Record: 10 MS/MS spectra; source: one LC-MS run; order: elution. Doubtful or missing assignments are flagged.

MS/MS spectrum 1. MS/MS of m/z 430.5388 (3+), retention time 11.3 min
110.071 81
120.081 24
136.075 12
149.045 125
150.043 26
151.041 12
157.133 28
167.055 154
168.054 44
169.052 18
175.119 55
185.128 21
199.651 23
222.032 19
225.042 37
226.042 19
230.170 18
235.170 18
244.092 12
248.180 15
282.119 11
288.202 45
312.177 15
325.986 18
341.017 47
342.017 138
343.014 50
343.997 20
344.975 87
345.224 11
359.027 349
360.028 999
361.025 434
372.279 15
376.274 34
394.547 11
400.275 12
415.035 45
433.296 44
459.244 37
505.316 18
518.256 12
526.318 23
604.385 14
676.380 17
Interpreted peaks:
m/z 110.071: imm. H
m/z 175.119: y1+
m/z 459.244: y3+
m/z 120.081: imm. F
m/z 312.177: y2+
m/z 136.075: imm. Y
m/z 282.119: b3+
Proposed sequence: SGHYDGTIFHR 0.30

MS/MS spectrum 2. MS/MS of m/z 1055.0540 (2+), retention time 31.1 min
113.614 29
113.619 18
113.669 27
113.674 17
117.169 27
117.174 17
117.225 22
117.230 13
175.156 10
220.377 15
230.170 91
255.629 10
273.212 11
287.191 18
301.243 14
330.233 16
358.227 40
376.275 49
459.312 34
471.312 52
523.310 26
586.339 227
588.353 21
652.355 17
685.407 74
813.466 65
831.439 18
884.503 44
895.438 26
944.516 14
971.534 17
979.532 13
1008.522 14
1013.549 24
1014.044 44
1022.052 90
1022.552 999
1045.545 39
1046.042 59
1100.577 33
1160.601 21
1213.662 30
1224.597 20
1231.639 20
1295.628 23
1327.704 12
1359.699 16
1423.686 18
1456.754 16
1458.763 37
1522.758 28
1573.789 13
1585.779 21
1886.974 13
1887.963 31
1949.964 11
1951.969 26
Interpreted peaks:
m/z 1022.552: p-CH4SO++
m/z 586.339: b4+
m/z 230.170: whole tag
m/z 685.407: b5+
m/z 813.466: b6+
m/z 1046.042: p-NH3++
m/z 471.312: b3+
m/z 376.275: y1+
m/z 884.503: b7+
m/z 358.227: b2+
m/z 1045.545: p-H2O++
m/z 1458.763: y11-CH4SO+
m/z 459.312: y2-CH4SO+
m/z 1100.577: b9+
m/z 1213.662: b10+
m/z 1522.758: y11+
m/z 895.438: y5+
m/z 523.310: y2+
m/z 1295.628: y9+
m/z 588.353: y3-CH4SO+
m/z 1160.601: y8-CH4SO+
m/z 1585.779: b13+
m/z 1231.639: y9-CH4SO+
m/z 1224.597: y8+
m/z 1423.686: y10+
m/z 287.191: b1+
m/z 831.439: y5-CH4SO+
m/z 971.534: b8+
m/z 652.355: y3+
m/z 1359.699: y10-CH4SO+
m/z 1456.754: b12+
m/z 330.233: a2+
m/z 1008.522: y6+
m/z 1573.789: y12-CH4SO+
m/z 1327.704: b11+
Proposed sequence: (tmt)-GALDVQASEINEEM(ox)K(tmt) picked at isotope +1 0.99
Monoisotopic mass: 2107.0873 Da | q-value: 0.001

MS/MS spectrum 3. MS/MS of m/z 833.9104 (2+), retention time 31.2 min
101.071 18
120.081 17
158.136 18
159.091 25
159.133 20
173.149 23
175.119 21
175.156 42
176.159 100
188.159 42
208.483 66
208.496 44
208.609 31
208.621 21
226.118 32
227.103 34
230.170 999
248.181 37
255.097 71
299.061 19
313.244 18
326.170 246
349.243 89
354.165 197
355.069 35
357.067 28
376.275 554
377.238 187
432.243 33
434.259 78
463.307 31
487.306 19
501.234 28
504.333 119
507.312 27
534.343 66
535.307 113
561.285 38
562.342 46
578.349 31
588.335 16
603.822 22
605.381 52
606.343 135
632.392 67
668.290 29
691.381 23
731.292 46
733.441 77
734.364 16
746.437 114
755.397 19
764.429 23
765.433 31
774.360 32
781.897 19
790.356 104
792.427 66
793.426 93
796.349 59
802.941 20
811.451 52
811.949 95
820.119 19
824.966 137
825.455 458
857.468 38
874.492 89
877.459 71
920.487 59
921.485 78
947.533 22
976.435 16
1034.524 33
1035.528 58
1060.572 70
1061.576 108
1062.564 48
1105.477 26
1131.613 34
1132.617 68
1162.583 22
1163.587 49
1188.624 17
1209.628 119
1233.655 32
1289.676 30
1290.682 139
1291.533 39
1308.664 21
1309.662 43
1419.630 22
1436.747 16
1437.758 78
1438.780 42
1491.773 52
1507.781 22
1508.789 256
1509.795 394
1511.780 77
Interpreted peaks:
m/z 230.170: whole tag
m/z 376.275: y1+
m/z 790.356: b4+
m/z 877.459: y5+
m/z 562.342: y3+
m/z 1291.533: b8+
m/z 561.285: b2+
m/z 432.243: b1+
m/z 1105.477: b6+
m/z 159.091: imm. W
m/z 691.381: y4+
m/z 976.435: b5+
Proposed sequence: (tmt)-W(ox)ENDWEADK(tmt) 0.40

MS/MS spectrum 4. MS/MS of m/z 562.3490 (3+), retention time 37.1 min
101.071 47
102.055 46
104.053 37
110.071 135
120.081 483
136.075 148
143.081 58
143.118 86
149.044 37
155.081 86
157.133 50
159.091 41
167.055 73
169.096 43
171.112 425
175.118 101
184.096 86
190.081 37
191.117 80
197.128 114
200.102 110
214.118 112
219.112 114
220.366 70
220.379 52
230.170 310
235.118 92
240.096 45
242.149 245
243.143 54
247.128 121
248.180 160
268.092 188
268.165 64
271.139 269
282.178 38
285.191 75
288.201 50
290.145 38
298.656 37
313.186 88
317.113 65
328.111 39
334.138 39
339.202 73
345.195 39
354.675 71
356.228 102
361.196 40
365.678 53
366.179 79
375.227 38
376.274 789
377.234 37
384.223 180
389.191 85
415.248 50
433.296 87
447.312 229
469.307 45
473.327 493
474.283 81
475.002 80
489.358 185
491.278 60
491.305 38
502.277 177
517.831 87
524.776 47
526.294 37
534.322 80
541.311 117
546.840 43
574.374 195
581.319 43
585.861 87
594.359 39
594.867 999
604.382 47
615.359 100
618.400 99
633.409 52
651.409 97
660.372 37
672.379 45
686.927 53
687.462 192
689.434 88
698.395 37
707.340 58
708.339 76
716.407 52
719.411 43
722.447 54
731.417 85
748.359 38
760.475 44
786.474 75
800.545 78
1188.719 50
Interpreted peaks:
m/z 594.867: y9++
m/z 376.274: y1+
m/z 473.327: y2+
m/z 171.112: b2+
m/z 230.170: whole tag
m/z 271.139: int. GAAA
m/z 242.149: b3+
m/z 574.374: y3+
m/z 687.462: y4+
m/z 384.223: b5+
m/z 502.277: int. PGPHL
m/z 110.071: imm. H
m/z 214.118: int. AAA
m/z 200.102: int. GAA
m/z 356.228: a5+
m/z 615.359: int. PGPHLL
m/z 651.409: y10++
m/z 235.118: int. PH
m/z 313.186: b4+
m/z 585.861: y9-H2O++
m/z 517.831: y7++
m/z 155.081: int. PG
m/z 143.118: a2+
m/z 389.191: int. PGPH
m/z 800.545: y5+
m/z 285.191: a4+
m/z 786.474: y14++
m/z 339.202: int. AIPG
m/z 268.165: int. IPG
m/z 143.081: int. AA
m/z 722.447: y12++
m/z 686.927: y11++
m/z 1188.719: y9+
m/z 469.307: y6++
m/z 594.359: b7+
m/z 282.178: int. AIP
Proposed sequence: LGAAAIPGPHLLTPK(tmt) 0.99
Monoisotopic mass: 1684.0239 Da | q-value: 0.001

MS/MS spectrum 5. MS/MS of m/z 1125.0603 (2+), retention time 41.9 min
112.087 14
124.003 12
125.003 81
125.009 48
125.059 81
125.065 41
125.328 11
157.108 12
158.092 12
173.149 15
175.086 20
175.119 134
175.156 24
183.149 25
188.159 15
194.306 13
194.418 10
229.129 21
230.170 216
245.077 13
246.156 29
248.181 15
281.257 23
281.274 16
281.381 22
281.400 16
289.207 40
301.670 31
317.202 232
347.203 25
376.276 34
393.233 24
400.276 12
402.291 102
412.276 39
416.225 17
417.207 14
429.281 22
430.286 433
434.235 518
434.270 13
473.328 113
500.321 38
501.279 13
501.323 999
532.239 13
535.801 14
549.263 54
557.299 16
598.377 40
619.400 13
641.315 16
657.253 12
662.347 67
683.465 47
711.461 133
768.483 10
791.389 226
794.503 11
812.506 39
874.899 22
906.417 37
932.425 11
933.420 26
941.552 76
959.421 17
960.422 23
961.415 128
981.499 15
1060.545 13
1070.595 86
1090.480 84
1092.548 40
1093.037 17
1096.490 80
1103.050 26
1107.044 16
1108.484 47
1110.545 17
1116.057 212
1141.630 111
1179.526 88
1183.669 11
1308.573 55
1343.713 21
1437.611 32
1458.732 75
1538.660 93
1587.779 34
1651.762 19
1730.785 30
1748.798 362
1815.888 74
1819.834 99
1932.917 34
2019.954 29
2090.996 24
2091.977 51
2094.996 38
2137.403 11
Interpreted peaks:
m/z 501.323: b3+
m/z 434.235: y4+
m/z 430.286: b2+
m/z 1748.798: y15+
m/z 317.202: b1+
m/z 791.389: y7+
m/z 230.170: whole tag
m/z 1116.057: p-H2O++
m/z 175.119: y1+
m/z 711.461: b5+
m/z 473.328: a3+
m/z 1141.630: b9+
m/z 402.291: a2+
m/z 1819.834: y16+
m/z 1538.660: y13+
m/z 1179.526: y10+
m/z 1070.595: b8+
m/z 1090.480: y9-H2O+
m/z 941.552: b7+
m/z 1458.732: b11+
m/z 1815.888: b14+
m/z 662.347: y6+
m/z 1308.573: y11+
m/z 549.263: y5+
m/z 1108.484: y9+
m/z 683.465: a5+
m/z 289.207: a1+
m/z 598.377: b4+
m/z 412.276: b2-H2O+
m/z 812.506: b6+
m/z 906.417: y8+
m/z 1932.917: y17+
m/z 1587.779: b12+
m/z 1437.611: y12+
m/z 1730.785: y15-H2O+
m/z 246.156: y2+
m/z 347.203: y3+
m/z 874.899: y15++
m/z 1343.713: b10+
m/z 229.129: y2-NH3+
m/z 416.225: y4-H2O+
m/z 641.315: int. PITEEA
m/z 112.087: imm. R-NH3
m/z 417.207: y4-NH3+
m/z 532.239: y5-NH3+
m/z 245.077: int. DE
m/z 157.108: y1-H2O+
m/z 158.092: y1-NH3+
m/z 794.503: b6-H2O+
Proposed sequence: (tmt)-SLAPITEEAW(ox)DEIDSTAR 0.90
Monoisotopic mass: 2248.1062 Da | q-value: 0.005

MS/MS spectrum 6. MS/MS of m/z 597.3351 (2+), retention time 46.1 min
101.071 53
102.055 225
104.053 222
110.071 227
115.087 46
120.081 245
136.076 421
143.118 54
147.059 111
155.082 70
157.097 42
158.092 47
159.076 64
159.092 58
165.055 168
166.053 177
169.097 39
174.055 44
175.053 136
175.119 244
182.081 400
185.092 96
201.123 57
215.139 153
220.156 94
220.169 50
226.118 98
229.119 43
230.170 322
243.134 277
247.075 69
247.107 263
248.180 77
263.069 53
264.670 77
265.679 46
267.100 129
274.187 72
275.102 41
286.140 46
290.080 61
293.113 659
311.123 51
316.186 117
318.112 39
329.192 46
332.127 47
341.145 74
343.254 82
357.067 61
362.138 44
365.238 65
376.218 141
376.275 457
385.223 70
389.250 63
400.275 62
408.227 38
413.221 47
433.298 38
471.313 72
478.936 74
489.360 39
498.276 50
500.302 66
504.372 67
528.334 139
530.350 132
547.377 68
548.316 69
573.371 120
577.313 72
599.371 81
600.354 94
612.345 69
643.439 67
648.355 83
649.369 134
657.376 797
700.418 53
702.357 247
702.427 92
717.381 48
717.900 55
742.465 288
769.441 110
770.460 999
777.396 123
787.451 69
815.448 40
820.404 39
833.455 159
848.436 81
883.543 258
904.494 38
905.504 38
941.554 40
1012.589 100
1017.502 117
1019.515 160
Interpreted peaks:
m/z 770.460: b6+
m/z 657.376: b5+
m/z 293.113: y2-H2O+
m/z 136.076: imm. Y
m/z 182.081: y1+
m/z 230.170: whole tag
m/z 742.465: a6+
m/z 883.543: b7+
m/z 102.055: imm. E
m/z 1012.589: b8+
m/z 600.354: b4+
m/z 343.254: b1+
m/z 471.313: b3+
m/z 400.275: b2+
m/z 311.123: y2+
Proposed sequence: (tmt)-LGAEGIIEY 0.99
Monoisotopic mass: 1192.6542 Da | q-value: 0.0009

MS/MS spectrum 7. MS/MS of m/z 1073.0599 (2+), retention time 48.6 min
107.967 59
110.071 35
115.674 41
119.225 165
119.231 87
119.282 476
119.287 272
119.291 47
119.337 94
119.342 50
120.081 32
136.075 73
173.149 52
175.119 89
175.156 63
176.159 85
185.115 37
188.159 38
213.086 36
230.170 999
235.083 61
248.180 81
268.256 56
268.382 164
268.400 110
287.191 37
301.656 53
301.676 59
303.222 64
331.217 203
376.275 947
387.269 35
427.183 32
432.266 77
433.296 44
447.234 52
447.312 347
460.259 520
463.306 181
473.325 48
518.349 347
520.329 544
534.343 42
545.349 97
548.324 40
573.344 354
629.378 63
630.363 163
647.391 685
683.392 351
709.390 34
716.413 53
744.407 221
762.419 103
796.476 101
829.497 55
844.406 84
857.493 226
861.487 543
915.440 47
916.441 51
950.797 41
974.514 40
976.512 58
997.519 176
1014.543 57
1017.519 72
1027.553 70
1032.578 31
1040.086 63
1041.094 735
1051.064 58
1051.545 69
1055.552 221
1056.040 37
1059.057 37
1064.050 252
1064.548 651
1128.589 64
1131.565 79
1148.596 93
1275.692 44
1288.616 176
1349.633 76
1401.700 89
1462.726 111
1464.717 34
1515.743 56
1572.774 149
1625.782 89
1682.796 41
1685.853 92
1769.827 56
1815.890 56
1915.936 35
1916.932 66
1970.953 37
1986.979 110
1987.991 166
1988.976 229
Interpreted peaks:
m/z 230.170: whole tag
m/z 376.275: y1+
m/z 1064.548: p-NH3++
m/z 520.329: y3+
m/z 460.259: b2+
m/z 573.344: b3+
m/z 683.392: y4+
m/z 1064.050: p-H2O++
m/z 857.493: b6+
m/z 744.407: b5+
m/z 331.217: b1+
m/z 463.306: y2+
m/z 1288.616: y8+
m/z 997.519: y6-NH3+
m/z 630.363: b4+
m/z 1572.774: y11+
m/z 1462.726: b10+
m/z 796.476: y5+
m/z 545.349: a3+
m/z 1685.853: y12+
m/z 1625.782: b11+
m/z 1401.700: y9+
m/z 1131.565: b8+
m/z 432.266: a2+
m/z 1349.633: b9+
m/z 136.075: imm. Y
m/z 1017.519: b7+
m/z 303.222: a1+
m/z 1128.589: y7+
m/z 1014.543: y6+
m/z 1515.743: y10+
m/z 1769.827: b13+
m/z 829.497: a6+
m/z 716.413: a5+
m/z 1682.796: b12+
Proposed sequence: (tmt)-TELGNLC(cam)NW(diox)LYGSK(tmt) 0.90
Monoisotopic mass: 2144.0978 Da | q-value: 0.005

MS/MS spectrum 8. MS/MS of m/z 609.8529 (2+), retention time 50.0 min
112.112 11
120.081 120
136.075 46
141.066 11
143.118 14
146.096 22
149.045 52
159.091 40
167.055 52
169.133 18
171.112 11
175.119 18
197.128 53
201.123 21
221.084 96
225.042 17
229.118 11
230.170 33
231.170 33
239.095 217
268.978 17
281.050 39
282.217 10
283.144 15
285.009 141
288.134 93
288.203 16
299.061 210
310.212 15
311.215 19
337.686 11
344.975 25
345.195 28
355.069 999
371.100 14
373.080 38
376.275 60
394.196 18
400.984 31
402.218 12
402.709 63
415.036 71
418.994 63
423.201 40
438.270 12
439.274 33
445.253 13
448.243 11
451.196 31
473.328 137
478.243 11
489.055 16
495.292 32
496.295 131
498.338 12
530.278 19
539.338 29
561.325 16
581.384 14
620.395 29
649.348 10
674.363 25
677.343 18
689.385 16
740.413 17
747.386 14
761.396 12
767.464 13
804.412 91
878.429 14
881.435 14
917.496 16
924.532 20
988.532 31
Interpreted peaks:
m/z 804.412: b5+
m/z 230.170: whole tag
m/z 231.170: y2+
m/z 988.532: b7+
m/z 924.532: b7-CH4SO+
m/z 740.413: b5-CH4SO+
m/z 561.325: b3+
m/z 917.496: b6+
m/z 689.385: b4+
m/z 448.243: b2+
Proposed sequence: (tmt)-AM(ox)LQDIAVL 0.80

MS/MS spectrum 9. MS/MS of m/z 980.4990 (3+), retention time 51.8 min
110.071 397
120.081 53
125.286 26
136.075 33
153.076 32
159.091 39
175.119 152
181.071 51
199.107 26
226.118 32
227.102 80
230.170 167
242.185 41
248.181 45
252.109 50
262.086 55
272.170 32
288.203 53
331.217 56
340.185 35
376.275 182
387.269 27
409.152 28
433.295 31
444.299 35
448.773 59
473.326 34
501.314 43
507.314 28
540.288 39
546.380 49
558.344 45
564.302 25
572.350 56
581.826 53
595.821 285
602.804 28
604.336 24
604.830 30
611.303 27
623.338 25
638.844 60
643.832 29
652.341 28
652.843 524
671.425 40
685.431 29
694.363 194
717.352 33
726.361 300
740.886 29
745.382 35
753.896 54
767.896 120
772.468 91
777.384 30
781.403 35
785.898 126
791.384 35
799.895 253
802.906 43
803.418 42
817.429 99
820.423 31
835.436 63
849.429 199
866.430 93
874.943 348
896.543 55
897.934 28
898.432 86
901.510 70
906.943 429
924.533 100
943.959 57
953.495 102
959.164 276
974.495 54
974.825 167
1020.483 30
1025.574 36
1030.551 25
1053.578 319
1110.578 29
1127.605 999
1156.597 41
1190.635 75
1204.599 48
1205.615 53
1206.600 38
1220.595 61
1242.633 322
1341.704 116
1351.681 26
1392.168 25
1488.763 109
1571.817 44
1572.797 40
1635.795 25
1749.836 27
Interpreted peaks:
m/z 1127.605: y10+
m/z 652.843: b10++
m/z 906.943: b14++
m/z 110.071: imm. H
m/z 1242.633: y11+
m/z 1053.578: b8+
m/z 726.361: b11++
m/z 595.821: b9++
m/z 959.164: p-CH4SO+++
m/z 799.895: b12++
m/z 849.429: b13++
m/z 974.825: p-NH3+++
m/z 230.170: whole tag
m/z 175.119: y1+
m/z 1341.704: y12+
m/z 1488.763: y13+
m/z 924.533: b7+
m/z 772.468: y7+
m/z 898.432: b14-NH3++
m/z 227.102: int. PE
m/z 1190.635: b9+
m/z 901.510: y8+
m/z 943.959: y16++
m/z 331.217: b1+
m/z 572.350: y5+
m/z 262.086: int. NM(ox)
m/z 896.543: a7+
m/z 974.495: p-H2O+++
m/z 288.203: y2+
m/z 120.081: imm. F
m/z 252.109: int. HN
m/z 558.344: b3+
m/z 501.314: y4+
m/z 671.425: b4+
m/z 791.384: b12-NH3++
m/z 444.299: b2+
m/z 717.352: b11-H2O++
m/z 643.832: b10-H2O++
m/z 1110.578: y10-NH3+
m/z 685.431: y6+
m/z 897.934: b14-H2O++
m/z 409.152: int. NM(ox)F
m/z 387.269: y3+
m/z 1749.836: y15+
m/z 199.107: int. PE-CO
m/z 564.302: y10++
m/z 1030.551: y9+
m/z 1635.795: y14+
Proposed sequence: (tmt)-TLNIN(-nh3)GVEHNM(ox)FVDPEESLANVLR 0.70

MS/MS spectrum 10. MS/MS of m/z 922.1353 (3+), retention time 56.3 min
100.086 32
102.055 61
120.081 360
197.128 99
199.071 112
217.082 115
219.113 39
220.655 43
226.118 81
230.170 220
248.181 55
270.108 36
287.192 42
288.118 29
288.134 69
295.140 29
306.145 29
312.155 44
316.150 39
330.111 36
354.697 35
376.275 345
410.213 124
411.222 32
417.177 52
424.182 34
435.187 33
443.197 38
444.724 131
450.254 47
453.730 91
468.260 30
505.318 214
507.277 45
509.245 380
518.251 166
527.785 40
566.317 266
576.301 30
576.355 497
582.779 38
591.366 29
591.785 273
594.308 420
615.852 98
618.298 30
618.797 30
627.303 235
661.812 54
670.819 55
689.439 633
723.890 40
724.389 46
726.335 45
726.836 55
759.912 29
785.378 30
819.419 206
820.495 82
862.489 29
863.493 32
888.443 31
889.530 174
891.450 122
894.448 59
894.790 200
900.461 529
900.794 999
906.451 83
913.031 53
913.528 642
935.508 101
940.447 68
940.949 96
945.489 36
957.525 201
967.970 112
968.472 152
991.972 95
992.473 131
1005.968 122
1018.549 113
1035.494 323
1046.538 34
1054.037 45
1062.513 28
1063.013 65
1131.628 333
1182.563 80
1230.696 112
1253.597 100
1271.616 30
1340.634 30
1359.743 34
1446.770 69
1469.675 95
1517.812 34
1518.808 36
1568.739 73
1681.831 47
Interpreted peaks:
m/z 900.794: p-CH4SO+++ M+1
m/z 689.439: y4+
m/z 900.461: p-CH4SO+++
m/z 576.355: y3+
m/z 594.308: b4+
m/z 120.081: imm. F
m/z 376.275: y1+
m/z 1131.628: y8-CH4SO+
m/z 1035.494: b8+
m/z 566.317: a4+
m/z 230.170: whole tag
m/z 505.318: y2+
m/z 819.419: b6+
m/z 1018.549: y7-CH4SO+
m/z 1230.696: y9-CH4SO+
m/z 935.508: y6+
m/z 1253.597: b10+
m/z 1469.675: b12+
m/z 906.451: b7+
m/z 1182.563: b9+
m/z 1568.739: b13+
m/z 1446.770: y11-CH4SO+
m/z 288.134: int. FAS-H2O
m/z 102.055: imm. E
m/z 450.254: b2+
m/z 1681.831: b14+
m/z 507.277: b3+
m/z 287.192: b1+
m/z 316.150: int. SEV
m/z 1518.808: y12-CH4SO+ M+1
m/z 270.108: int. ASE-H2O
m/z 1359.743: y10-CH4SO+
m/z 1517.812: y12-CH4SO+
m/z 435.187: int. SEFA
m/z 888.443: b7-H2O+
m/z 468.260: y6++
m/z 576.301: b4-H2O+
m/z 1340.634: b11+
m/z 306.145: int. FAS
m/z 288.118: int. ASE
Proposed sequence: (tmt)-GYGSPQSEFASEVLM(ox)DMLAEK(tmt) picked at isotope +1 0.90
Monoisotopic mass: 2762.3549 Da | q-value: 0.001

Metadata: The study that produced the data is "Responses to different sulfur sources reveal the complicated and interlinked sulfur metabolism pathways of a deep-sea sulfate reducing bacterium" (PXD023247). This one is from Oceanidesulfovibrio marinus. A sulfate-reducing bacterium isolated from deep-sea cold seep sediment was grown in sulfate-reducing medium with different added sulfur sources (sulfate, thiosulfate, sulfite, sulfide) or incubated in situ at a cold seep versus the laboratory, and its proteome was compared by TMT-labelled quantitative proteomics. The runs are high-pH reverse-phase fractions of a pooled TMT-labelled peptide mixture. Cells lysed by sonication in 8 M urea; reduced, alkylated, trypsin digested; TMT labelled, pooled; high-pH reverse-phase fractionation; nanoLC-MS/MS on Q Exactive Plus, NSI positive mode, data-dependent acquisition. Protein digestion was performed with trypsin. Fragmentation: HCD; instrument: Q Exactive Plus.